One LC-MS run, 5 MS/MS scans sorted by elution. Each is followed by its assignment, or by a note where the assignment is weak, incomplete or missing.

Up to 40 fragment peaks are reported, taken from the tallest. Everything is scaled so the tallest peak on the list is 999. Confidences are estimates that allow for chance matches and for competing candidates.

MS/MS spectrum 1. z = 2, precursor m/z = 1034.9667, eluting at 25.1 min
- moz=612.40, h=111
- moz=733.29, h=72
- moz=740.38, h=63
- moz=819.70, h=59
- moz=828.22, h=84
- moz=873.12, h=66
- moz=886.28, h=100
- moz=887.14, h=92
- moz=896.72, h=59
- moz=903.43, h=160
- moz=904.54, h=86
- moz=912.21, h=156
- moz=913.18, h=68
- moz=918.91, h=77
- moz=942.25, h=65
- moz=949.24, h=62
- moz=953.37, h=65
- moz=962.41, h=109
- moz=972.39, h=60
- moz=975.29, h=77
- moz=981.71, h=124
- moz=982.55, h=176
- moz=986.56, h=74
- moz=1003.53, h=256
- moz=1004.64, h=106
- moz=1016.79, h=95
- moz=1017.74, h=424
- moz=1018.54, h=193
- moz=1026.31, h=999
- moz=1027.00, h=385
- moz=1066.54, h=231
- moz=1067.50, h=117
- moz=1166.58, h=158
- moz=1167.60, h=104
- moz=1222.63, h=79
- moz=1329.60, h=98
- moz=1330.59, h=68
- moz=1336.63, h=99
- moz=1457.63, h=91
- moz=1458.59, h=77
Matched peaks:
- y6, 612.40
- y7 +Q, 740.38
- y8 +Y, 903.43
- y9 +Y, 1066.54
- y11 +GV, 1222.63
- y12 +N, 1336.63
- b6, 733.29
- b9 +NGV, 1003.53
- b10 +Y, 1166.58
- b11 +Y, 1329.60
- b12 +Q, 1457.63
- b9-17, 986.56
- precursor-18(2+), 1026.31
- b9+i, 1004.64
- y9+i, 1067.50
- b10+i, 1167.60
- b11+i, 1330.59
- b12+i, 1458.59
Proposed peptide: (cam)-C(cam)HAGHLNGVYYQGGTYSK (outside chance); or C(cam)HAGH(cam)LNGVYYQGGTYSK (outside chance); or C(cam)H(cam)AGHLNGVYYQGGTYSK (outside chance)

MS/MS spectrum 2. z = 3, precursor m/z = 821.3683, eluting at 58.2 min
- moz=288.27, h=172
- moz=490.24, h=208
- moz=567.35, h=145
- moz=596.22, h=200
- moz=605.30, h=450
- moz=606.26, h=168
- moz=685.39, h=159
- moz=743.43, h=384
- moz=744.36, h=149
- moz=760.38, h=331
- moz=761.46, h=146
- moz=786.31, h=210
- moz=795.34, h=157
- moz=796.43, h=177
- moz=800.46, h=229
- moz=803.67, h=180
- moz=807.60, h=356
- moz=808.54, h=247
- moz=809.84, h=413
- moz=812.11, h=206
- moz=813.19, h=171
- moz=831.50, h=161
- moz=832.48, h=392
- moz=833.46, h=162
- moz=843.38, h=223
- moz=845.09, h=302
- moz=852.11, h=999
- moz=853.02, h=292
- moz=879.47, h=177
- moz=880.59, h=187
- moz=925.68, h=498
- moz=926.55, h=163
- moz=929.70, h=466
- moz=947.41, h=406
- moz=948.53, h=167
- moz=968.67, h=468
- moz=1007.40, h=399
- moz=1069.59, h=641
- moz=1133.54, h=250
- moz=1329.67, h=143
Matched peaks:
- y2 +IR, 288.27
- y4 +SD, 490.24
- y5 +D, 605.30
- y7 +NL, 832.48
- y8 +D, 947.41
- y9 +W, 1133.54
- y9(2+), 567.35
- y15(2+), 852.11
- y16(2+) +F, 925.68
- y17(2+) +Y, 1007.40
- b6, 760.38
- b7 +A, 831.50
- b12, 1329.67
- b16(2+), 929.70
- b5-17, 596.22
- y5+i, 606.26
- b6+i, 761.46
- y7+i, 833.46
- y8+i, 948.53
Proposed peptide: (cam)-GSFTYFAPSNEAWDNLDSDIR (uncertain)

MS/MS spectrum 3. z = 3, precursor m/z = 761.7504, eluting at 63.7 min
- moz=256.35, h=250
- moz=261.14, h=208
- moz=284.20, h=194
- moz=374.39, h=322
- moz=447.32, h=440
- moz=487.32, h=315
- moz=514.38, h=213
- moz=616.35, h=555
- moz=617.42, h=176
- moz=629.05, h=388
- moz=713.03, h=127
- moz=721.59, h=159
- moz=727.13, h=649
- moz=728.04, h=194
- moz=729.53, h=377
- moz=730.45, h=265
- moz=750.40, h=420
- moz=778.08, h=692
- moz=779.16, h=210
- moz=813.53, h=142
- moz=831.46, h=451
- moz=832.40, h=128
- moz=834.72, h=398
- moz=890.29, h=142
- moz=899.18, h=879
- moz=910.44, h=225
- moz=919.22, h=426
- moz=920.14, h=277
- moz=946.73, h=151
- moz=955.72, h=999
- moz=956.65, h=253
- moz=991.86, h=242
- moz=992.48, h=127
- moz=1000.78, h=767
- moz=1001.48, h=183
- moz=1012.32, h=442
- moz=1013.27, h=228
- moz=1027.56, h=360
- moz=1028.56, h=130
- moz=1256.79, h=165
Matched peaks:
- y2 +NK, 261.14
- y3 +L, 374.39
- y4 +I, 487.32
- y5 +E, 616.35
- y6 +L, 729.53
- y11, 1256.79
- y11(2+), 629.05
- y13(2+) +PV, 727.13
- y17(2+), 919.22
- y18(2+) +Y, 1000.78
- b2 +(cam)-LL, 284.20
- b3 +Y, 447.32
- b7, 831.46
- b9 +PV, 1027.56
- b9(2+), 514.38
- b13(2+), 721.59
- b14(2+) +L, 778.08
- b15(2+) +L, 834.72
- b16(2+) +E, 899.18
- b17(2+) +I, 955.72
- b18(2+) +L, 1012.32
- b7-18, 813.53
- b17-18(2+), 946.73
- y5+i, 617.42
- b7+i, 832.40
- b9+i, 1028.56
Proposed peptide: (cam)-LLYPADTPVGNDQLLEILNK (favoured)

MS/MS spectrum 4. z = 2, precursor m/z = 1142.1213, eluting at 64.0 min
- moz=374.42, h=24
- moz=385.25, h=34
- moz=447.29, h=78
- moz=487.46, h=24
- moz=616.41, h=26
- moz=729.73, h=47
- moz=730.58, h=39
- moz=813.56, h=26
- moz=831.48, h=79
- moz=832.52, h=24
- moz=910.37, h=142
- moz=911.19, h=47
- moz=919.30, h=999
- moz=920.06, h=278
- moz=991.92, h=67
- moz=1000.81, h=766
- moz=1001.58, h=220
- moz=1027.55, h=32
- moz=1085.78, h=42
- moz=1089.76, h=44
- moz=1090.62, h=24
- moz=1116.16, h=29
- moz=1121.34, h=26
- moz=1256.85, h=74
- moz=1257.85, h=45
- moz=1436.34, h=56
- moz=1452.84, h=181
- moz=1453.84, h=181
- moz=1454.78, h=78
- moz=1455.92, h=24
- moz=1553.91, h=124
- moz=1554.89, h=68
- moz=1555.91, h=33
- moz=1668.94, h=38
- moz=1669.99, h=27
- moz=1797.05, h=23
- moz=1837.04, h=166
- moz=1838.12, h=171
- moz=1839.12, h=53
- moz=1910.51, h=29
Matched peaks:
- y3 +LNK, 374.42
- y4 +I, 487.46
- y5 +E, 616.41
- y9, 1085.78
- y11 +GN, 1256.85
- y13 +PV, 1452.84
- y14 +T, 1553.91
- y15 +D, 1668.94
- y17 +PA, 1837.04
- y17(2+), 919.30
- y18(2+) +Y, 1000.81
- b3 +(cam)-LLY, 447.29
- b7, 831.48
- b9 +PV, 1027.55
- b14, 1554.89
- b16 +LE, 1797.05
- b7-18, 813.56
- y17-18(2+) or b8-18, 910.37
- b7+i, 832.52
- y11+i, 1257.85
- y13+i, 1453.84
- b14+i, 1555.91
- y15+i, 1669.99
- y17+i, 1838.12
Proposed peptide: (cam)-LLYPADTPVGNDQLLEILNK (favoured)

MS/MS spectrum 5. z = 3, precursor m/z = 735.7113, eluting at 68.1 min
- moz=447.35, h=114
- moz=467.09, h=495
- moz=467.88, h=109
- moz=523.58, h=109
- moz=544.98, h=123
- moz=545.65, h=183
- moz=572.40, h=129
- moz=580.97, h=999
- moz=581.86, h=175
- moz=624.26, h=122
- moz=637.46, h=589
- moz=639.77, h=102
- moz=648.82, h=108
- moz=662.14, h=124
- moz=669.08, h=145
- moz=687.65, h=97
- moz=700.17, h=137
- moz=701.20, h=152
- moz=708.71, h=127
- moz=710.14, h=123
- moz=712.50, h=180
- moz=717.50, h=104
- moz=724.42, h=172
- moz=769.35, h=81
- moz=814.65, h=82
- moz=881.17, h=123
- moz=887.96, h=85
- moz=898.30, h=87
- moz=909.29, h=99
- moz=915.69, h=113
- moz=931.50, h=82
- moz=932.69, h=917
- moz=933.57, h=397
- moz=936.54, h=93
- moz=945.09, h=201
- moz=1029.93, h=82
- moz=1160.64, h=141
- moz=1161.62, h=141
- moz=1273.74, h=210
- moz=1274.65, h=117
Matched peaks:
- y8, 932.69
- y8(2+), 467.09
- y9(2+) +L, 523.58
- y13(2+), 769.35
- b8(2+), 545.65
- b9 +A, 1160.64
- b9(2+), 580.97
- b10 +L, 1273.74
- b10(2+), 637.46
- b13(2+) +PEQ, 814.65
- b14(2+) +F, 887.96
- b17(2+) +LGN, 1029.93
- y8+i, 933.57
- b10+i, 1274.65
Proposed peptide: (cam)-FLVHDSFWALPEQFLGNK (outside chance); or FLVH(cam)DSFWALPEQFLGNK (outside chance)

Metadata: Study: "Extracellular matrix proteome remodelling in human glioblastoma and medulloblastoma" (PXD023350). The sample derives from Homo sapiens. The study compares the extracellular matrix proteome of decellularized medulloblastoma and glioblastoma tumor samples with each other and with decellularized normal brain tissue from the matching sites. Label-free proteomics identified differentially abundant matrix proteins, which were then validated on tissue arrays and public expression datasets. Conditions of this sample: material: brain tissue; extract: decellularized extracellular matrix. The protein sample was treated with trypsin for digestion. The spectra come from LTQ Orbitrap Velos, and fragmentation was by CID. Fragment m/z values are accurate only to about 0.5.